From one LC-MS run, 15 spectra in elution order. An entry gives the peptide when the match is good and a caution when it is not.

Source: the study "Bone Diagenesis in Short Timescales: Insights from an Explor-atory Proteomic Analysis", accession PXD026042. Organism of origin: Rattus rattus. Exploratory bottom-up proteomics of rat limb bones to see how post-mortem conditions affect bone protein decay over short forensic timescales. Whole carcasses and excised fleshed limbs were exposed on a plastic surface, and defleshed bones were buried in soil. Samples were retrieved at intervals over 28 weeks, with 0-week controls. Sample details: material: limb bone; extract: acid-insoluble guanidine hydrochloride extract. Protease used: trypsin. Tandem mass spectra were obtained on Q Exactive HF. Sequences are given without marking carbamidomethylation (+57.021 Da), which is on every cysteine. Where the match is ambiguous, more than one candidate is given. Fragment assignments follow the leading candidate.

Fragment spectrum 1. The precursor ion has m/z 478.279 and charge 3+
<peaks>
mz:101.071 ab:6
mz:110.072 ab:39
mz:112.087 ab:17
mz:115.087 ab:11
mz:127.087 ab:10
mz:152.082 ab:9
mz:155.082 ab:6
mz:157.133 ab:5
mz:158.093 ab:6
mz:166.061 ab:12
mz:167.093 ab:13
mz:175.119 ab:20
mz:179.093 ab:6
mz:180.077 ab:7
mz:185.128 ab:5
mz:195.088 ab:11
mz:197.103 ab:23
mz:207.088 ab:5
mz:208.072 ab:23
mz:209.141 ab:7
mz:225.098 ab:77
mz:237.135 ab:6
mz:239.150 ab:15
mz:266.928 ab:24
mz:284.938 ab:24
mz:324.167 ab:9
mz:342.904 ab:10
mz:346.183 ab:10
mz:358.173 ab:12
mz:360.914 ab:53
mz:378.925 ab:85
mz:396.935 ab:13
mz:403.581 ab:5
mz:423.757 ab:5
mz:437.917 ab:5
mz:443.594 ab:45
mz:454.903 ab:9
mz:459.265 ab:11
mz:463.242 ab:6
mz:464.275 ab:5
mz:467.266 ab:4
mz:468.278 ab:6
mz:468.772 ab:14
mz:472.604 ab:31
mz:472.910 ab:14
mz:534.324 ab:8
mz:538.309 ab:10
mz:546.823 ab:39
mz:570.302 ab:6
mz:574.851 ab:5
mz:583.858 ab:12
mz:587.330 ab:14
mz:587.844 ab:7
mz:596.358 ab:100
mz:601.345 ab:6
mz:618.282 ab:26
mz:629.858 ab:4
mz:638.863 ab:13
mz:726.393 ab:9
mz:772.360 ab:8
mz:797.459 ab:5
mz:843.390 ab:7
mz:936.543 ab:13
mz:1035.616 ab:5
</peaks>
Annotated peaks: y1 at 175.12; y3 at 346.18; y4 at 459.27; y5 at 587.33; y10^3+ at 403.58; b2 at 225.10; b3 at 324.17; b7^2+ at 423.76; b10^2+ at 601.35; b11^2+ at 629.86; y1-NH3 at 158.09; y5-NH3 at 570.30; y6-NH3 at 726.39; y8-NH3 at 936.54; y8-NH3^2+ at 468.77; y9-NH3^2+ at 546.82; y10-NH3^2+ at 596.36; b2-H2O at 207.09; b4-NH3 at 463.24; a2 at 197.10; parent-NH3^3+ at 472.60; internal HV-CO at 209.14; internal HV at 237.14; imm Q at 101.07; imm H at 110.07; imm R-NH3 at 112.09
Plausible peptides:
- SHVRPIRQLNGR (99%)
Mods: none
Formula: C60H105N25O16

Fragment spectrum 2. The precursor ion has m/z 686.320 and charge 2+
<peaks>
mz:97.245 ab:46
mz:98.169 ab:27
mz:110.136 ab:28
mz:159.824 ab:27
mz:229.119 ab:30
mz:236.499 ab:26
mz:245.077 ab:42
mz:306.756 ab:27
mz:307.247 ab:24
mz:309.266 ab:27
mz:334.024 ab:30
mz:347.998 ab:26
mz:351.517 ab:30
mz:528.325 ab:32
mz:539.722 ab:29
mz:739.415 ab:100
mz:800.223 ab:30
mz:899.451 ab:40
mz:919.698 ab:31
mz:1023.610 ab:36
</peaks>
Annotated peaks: y4 at 528.33; y6 at 739.42; y7 at 899.45; b2 at 245.08
Plausible peptides:
- EDLDCPNPQKR (90%)
Mods: only the fixed ones
Formula: C55H90N18O21S

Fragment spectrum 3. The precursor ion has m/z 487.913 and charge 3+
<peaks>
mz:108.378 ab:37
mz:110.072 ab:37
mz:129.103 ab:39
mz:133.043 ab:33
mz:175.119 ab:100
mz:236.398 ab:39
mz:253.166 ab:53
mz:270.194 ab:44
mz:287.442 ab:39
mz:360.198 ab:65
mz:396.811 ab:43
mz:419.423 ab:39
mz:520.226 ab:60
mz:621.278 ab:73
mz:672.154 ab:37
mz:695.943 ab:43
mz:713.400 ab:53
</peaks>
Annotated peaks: y1 at 175.12; y3 at 360.20; y4 at 520.23; y5 at 621.28; b2 at 270.19; b6 at 713.40; b2-NH3 at 253.17; imm C(cam) at 133.04
Plausible peptides:
- LRVQTDQTCANR (99%)
Mods: only the fixed ones
Formula: C57H100N22O21S

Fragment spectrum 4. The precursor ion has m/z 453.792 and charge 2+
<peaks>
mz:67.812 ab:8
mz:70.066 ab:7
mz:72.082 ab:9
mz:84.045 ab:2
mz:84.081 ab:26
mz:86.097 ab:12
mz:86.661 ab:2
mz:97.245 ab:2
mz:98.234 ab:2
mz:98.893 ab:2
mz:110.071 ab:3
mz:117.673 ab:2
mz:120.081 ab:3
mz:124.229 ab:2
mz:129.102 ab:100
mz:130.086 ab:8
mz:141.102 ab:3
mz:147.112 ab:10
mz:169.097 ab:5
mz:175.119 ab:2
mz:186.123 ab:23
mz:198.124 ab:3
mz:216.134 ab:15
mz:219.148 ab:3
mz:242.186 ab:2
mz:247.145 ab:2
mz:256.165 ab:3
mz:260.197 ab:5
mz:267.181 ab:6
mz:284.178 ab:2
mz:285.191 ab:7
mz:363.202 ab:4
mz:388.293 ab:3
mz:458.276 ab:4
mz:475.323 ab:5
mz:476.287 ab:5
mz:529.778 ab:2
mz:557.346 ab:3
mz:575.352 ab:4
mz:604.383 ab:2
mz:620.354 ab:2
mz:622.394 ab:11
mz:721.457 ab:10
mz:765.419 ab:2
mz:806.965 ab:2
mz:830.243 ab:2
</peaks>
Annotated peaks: y1 at 147.11; y2 at 260.20; y3 at 388.29; y4 at 475.32; y5 at 622.39; y6 at 721.46; b2 at 186.12; b3 at 285.19; y1-H2O at 129.10; y1-NH3 at 130.09; y2-H2O at 242.19; y5-H2O at 604.38; b2-NH3 at 169.10; b3-H2O at 267.18; internal FSK at 363.20; internal FSKL at 476.29; imm V at 72.08; imm K-NH3 at 84.08; imm L/I at 86.10; imm F at 120.08
Plausible peptides:
- GKVFSKLK (99%)
Mods: none
Formula: C43H75N11O10

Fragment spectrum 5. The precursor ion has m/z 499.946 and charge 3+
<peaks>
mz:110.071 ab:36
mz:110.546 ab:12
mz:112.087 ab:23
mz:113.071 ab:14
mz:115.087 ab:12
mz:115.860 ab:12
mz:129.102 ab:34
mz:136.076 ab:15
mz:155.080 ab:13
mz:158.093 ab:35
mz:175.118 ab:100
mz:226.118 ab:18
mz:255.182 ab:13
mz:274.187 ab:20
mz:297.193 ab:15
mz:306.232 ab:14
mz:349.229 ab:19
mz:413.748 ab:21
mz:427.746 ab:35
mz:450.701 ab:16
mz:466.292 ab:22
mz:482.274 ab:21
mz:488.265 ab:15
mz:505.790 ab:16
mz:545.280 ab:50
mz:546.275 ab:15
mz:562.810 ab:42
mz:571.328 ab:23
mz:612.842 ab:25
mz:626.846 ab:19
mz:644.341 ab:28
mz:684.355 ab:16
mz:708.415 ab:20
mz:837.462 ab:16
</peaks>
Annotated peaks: y1 at 175.12; y4 at 488.27; y5 at 545.28; y6 at 644.34; b7^2+ at 427.75; b9^2+ at 505.79; b10^2+ at 562.81; b11^2+ at 626.85; y1-NH3 at 158.09; y12-NH3^2+ at 684.36; b4-NH3 at 466.29; b6-NH3 at 708.42; b7-NH3 at 837.46; imm R-NH3 at 112.09
Plausible peptides:
- IRGRLEEVGNQAR (99%)
Mods: none
Formula: C61H108N24O20

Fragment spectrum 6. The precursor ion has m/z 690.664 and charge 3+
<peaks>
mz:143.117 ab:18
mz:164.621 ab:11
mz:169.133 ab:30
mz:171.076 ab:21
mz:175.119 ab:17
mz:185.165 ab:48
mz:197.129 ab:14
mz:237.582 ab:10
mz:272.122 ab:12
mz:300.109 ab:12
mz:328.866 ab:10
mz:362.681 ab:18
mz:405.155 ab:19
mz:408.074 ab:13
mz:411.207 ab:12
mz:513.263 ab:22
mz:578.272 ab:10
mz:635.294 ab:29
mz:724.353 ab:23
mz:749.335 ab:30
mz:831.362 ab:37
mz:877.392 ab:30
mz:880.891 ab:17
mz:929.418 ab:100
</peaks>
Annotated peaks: y1 at 175.12; y5 at 578.27; y6 at 635.29; y7 at 749.34; y8 at 877.39; y14^2+ at 831.36; y15^2+ at 880.89; y16^2+ at 929.42; y3-NH3 at 405.16; a2 at 185.17; internal PV-CO at 169.13; internal PV at 197.13; internal PVCR at 513.26; internal PVCRPN at 724.35
Plausible peptides:
- VLPVCRPNPCQNGGVCSR (90%)
Mods: only the fixed ones
Formula: C83H140N30O26S3

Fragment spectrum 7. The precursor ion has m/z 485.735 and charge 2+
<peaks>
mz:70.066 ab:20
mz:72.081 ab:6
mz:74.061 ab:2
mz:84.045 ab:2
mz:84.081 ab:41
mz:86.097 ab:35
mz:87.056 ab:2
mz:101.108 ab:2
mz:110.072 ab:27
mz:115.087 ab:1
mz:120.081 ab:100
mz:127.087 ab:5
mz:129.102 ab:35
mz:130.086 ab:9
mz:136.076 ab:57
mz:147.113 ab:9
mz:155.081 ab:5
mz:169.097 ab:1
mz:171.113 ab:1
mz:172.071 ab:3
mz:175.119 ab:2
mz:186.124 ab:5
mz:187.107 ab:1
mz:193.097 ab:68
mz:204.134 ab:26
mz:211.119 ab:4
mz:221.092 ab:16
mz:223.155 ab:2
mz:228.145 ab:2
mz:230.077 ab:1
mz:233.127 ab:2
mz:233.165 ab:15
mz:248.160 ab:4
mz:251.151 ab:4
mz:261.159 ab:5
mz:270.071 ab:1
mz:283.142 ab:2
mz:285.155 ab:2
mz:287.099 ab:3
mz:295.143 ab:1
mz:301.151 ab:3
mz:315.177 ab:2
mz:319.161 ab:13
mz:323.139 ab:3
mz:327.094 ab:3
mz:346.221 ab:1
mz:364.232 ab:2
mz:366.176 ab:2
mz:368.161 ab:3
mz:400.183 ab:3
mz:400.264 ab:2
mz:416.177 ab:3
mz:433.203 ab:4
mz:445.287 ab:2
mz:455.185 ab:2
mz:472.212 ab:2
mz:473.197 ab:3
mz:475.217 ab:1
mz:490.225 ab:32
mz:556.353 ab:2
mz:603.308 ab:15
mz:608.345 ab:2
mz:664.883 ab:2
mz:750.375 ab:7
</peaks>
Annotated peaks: y1 at 147.11; y2 at 204.13; y3 at 319.16; y4 at 433.20; y5 at 490.23; y6 at 603.31; y7 at 750.38; b2 at 221.09; b3 at 368.16; y1-H2O at 129.10; y1-NH3 at 130.09; y2-H2O at 186.12; y2-NH3 at 187.11; y3-H2O at 301.15; y4-NH3 at 416.18; y5-H2O at 472.21; y5-NH3 at 473.20; a2 at 193.10; internal LG at 171.11; internal GN at 172.07; internal ND at 230.08; internal FL-CO at 233.17; internal FL at 261.16; internal LGN at 285.16; internal GND at 287.10; internal LGND at 400.18; imm K-NH3 at 84.08; imm L/I at 86.10; imm N at 87.06; imm K at 101.11; imm F at 120.08; imm Y at 136.08
Plausible peptides:
- GYFLGNDGK (99%)
Mods: none
Formula: C44H63N11O14

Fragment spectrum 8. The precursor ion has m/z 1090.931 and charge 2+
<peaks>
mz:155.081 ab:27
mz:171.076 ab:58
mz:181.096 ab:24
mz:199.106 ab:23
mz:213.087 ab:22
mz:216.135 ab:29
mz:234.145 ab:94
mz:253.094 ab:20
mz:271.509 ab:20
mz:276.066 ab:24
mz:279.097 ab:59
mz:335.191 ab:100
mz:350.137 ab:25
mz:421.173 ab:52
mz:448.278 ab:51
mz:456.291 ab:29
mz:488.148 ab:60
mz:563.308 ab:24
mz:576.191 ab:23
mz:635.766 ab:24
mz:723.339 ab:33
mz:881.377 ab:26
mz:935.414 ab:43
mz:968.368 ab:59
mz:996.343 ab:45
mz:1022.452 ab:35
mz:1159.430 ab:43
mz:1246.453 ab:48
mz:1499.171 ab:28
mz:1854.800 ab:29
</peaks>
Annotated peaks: y2 at 234.15; y3 at 335.19; y4 at 448.28; y5 at 563.31; y6 at 723.34; y8 at 935.41; y9 at 1022.45; b4 at 421.17; b8 at 996.34; b9 at 1159.43; b10 at 1246.45; y2-H2O at 216.14; internal PD at 213.09; internal DH at 253.09; internal CD at 276.07; internal YD at 279.10; internal AYD at 350.14; internal PDCD at 488.15; internal YCDH at 576.19
Plausible peptides:
- AAYDYCDHYSPDCDLTSK (99%)
Mods: only the fixed ones
Formula: C92H129N23O35S2

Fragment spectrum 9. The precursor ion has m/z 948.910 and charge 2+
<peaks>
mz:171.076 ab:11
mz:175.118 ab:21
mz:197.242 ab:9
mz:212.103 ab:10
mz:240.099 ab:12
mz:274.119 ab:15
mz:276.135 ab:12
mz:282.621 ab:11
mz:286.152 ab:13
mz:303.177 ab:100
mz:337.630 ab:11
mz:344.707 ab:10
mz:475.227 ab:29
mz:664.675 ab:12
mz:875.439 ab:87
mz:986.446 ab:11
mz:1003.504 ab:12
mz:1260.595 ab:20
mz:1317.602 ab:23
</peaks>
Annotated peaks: y1 at 175.12; y2 at 303.18; y4 at 475.23; y8 at 875.44; y9 at 1003.50; y11 at 1260.60; y12 at 1317.60; y2-NH3 at 286.15; b3-H2O at 274.12; internal FQ at 276.14
Plausible peptides:
- GSFQCGPCQPGFVGDQR (90%)
Mods: only the fixed ones
Formula: C79H117N25O26S2

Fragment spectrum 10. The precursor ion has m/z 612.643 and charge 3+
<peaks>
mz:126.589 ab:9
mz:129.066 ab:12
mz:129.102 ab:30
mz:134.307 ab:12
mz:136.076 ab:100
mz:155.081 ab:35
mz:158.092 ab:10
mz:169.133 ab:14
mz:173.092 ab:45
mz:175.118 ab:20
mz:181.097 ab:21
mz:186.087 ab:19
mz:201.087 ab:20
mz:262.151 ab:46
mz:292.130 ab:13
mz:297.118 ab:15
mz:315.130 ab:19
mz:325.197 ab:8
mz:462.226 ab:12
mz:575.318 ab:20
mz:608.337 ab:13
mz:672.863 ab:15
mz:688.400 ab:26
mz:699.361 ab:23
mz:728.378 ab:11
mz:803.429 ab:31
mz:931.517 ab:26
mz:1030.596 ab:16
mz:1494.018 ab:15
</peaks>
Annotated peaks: y1 at 175.12; y2 at 262.15; y4 at 462.23; y5 at 575.32; y6 at 688.40; y7 at 803.43; y8 at 931.52; y9 at 1030.60; y11^2+ at 608.34; y12^2+ at 672.86; b2 at 201.09; y1-NH3 at 158.09; y13-NH3^2+ at 728.38; a2 at 173.09; internal GQ at 186.09; internal YQ at 292.13; internal QEG-H2O at 297.12; internal QEG at 315.13; imm Y at 136.08
Plausible peptides:
- AEYQEGQVKDLLAESR (99%)
Mods: none
Formula: C78H126N22O29

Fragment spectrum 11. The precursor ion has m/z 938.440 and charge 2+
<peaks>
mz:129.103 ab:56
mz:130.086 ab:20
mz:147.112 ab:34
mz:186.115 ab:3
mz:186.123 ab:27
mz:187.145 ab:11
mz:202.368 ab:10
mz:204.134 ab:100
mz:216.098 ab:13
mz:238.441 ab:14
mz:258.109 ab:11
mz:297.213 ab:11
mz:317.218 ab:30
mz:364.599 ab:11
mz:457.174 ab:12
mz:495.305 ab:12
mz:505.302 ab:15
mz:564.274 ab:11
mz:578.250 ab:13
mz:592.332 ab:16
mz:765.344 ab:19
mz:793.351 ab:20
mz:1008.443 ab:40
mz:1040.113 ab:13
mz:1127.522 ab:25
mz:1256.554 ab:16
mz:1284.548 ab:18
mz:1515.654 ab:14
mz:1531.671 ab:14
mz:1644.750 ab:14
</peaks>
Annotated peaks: y1 at 147.11; y2 at 204.13; y3 at 317.22; y5 at 505.30; y6 at 592.33; b7 at 793.35; b9 at 1008.44; b10^2+ at 578.25; b11 at 1284.55; y1-H2O at 129.10; y1-NH3 at 130.09; y2-H2O at 186.12; a11 at 1256.55; internal SQ at 216.10
Plausible peptides:
- DSGRDYVSQFESSTLGK (99%)
Mods: none
Formula: C79H122N22O31

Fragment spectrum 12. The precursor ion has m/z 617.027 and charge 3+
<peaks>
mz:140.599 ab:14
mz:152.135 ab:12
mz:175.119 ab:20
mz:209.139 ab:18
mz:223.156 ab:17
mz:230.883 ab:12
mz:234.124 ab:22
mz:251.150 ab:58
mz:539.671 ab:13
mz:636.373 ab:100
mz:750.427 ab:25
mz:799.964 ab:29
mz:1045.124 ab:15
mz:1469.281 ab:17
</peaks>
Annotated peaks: y1 at 175.12; y11^2+ at 636.37; y13^2+ at 750.43; y14^2+ at 799.96; b2 at 251.15; a2 at 223.16
Plausible peptides:
- LHVLDTRVVELTQGLR (90%)
Mods: none
Formula: C81H141N25O24

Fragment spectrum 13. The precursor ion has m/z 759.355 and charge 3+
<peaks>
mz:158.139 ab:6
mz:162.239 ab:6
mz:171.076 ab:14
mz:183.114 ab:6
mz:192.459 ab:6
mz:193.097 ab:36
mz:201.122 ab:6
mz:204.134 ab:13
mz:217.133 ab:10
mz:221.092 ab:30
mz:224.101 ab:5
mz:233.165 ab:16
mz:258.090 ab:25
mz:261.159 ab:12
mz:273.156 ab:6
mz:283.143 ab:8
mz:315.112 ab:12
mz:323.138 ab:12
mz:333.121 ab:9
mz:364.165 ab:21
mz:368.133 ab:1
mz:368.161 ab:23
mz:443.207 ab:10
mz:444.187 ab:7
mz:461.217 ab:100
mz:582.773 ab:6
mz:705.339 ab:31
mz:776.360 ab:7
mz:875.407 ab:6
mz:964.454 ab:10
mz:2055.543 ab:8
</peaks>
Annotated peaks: y2 at 204.13; y3 at 364.17; y4 at 461.22; y6 at 705.34; y9 at 964.45; b2 at 221.09; b3 at 368.16; y4-H2O at 443.21; y4-NH3 at 444.19; a2 at 193.10; internal LS-H2O at 183.11; internal LS at 201.12; internal FL-CO at 233.17; internal PC at 258.09; internal FL at 261.16; internal GKS at 273.16; internal PCG at 315.11
Plausible peptides:
- GYFLGNDGKSCLSTAPFPCGK (90%)
Mods: only the fixed ones
Formula: C100H150N26O31S2

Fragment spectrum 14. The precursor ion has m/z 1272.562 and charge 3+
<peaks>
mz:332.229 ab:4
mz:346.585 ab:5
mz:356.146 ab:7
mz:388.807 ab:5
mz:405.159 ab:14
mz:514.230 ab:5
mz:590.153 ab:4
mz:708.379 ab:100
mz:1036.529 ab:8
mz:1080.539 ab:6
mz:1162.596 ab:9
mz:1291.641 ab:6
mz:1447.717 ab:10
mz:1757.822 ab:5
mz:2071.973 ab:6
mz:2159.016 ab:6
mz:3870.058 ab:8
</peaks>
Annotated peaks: y7 at 708.38; y12 at 1162.60; y13 at 1291.64; y15 at 1447.72; y21^2+ at 1036.53; internal PEE at 356.15; internal CPF at 405.16
Plausible peptides:
- EGECCPFCPEEYVSPDAEVIGVEGPKGDPGPQGPR (60%)
- another sequence or form (40%)

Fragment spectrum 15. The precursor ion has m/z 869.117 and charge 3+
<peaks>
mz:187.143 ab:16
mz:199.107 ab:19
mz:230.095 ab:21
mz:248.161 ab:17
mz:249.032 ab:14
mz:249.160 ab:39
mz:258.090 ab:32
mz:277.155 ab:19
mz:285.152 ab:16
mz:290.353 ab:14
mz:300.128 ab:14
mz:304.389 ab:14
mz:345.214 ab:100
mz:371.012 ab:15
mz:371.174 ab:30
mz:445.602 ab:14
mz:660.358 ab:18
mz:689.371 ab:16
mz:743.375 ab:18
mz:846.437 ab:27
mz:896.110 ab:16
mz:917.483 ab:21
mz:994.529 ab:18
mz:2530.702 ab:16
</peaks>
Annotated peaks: y2 at 248.16; y3 at 345.21; y6 at 660.36; y7 at 846.44; y8 at 917.48; b2 at 277.16; b7-NH3 at 743.38; a2 at 249.16; internal PT at 199.11; internal PC-CO at 230.10; internal PC at 258.09; internal QGN at 300.13; internal PCL at 371.17
Plausible peptides:
- LYQGNLAVTTLGSPCLAWDSLPTK (90%)
Mods: only the fixed ones
Formula: C117H185N29O36S